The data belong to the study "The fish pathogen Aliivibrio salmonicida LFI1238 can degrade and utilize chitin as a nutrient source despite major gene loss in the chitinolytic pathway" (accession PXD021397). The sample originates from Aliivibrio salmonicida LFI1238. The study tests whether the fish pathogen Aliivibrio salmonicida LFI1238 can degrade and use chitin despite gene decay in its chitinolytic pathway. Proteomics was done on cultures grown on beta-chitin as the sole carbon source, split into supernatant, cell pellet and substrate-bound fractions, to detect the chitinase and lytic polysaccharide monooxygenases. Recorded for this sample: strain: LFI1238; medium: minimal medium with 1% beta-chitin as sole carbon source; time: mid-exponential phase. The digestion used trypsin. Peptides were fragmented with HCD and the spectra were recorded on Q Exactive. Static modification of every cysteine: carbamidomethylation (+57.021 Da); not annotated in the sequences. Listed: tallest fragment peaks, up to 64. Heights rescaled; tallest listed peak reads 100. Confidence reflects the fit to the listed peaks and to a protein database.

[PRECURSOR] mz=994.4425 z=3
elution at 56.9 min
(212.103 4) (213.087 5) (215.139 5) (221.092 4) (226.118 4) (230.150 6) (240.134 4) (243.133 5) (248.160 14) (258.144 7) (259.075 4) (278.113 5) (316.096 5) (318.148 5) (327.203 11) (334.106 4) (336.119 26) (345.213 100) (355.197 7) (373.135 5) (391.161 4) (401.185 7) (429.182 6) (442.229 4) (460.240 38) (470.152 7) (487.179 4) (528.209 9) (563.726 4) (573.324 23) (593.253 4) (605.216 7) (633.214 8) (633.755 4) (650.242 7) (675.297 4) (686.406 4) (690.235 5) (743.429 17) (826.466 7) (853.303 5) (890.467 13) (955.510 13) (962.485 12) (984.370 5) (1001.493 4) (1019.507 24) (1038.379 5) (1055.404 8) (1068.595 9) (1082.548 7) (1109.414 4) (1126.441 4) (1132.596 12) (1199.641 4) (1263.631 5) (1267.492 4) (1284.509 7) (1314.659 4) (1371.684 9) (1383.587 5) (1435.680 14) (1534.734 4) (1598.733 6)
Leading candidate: AGEDNYGYNAATGVYGDMIEM[+15.9949]GILDPTK
P(correct): 99%
Alternatives: none
Modified residues: oxidation on M21
Chemical formula: C128H193N31O47S2
Error: -1.7 ppm
Cleavages seen: 19 of 27
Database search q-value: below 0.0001
Observed mass: 2980.306 Da
Order taken from the database: A1-D4, G7-N9, T12-G13, G16-D17, T27-K28
Peak identities:
m/z 213.087: int(DP)
m/z 215.139: int(IE-28)
m/z 221.092: int(YG)
m/z 230.150: y2-18
m/z 240.134: int(TGV-18)
m/z 243.133: int(IE)
m/z 248.160: y2
m/z 258.144: int(TGV)
m/z 278.113: int(NY)
m/z 316.096: int(EM[+15.9949]G-18)
m/z 318.148: int(M[+15.9949]GI)
m/z 327.203: y3-18
m/z 334.106: int(EM[+15.9949]G)
m/z 336.119: int(YGD)
m/z 345.213: y3
m/z 373.135: b4
m/z 442.229: y4-18
m/z 460.240: y4
m/z 470.152: b5-17
m/z 487.179: b5
m/z 573.324: y5
m/z 633.214: b6-17
m/z 650.242: b6
m/z 686.406: y6
m/z 690.235: b7-17
m/z 743.429: y7
m/z 826.466: y8-64
m/z 853.303: b8-17
m/z 890.467: y8
m/z 955.510: y9-64
m/z 984.370: b9
m/z 1001.493: y9-18
m/z 1019.507: y9
m/z 1038.379: b10-17
m/z 1055.404: b10
m/z 1068.595: y10-64
m/z 1109.414: b11-17
m/z 1126.441: b11
m/z 1132.596: y10
m/z 1199.641: y11-64
m/z 1263.631: y11
m/z 1267.492: b13-17
m/z 1284.509: b13
m/z 1314.659: y12-64
m/z 1371.684: y13-64
m/z 1383.587: b14
m/z 1435.680: y13
m/z 1598.733: y14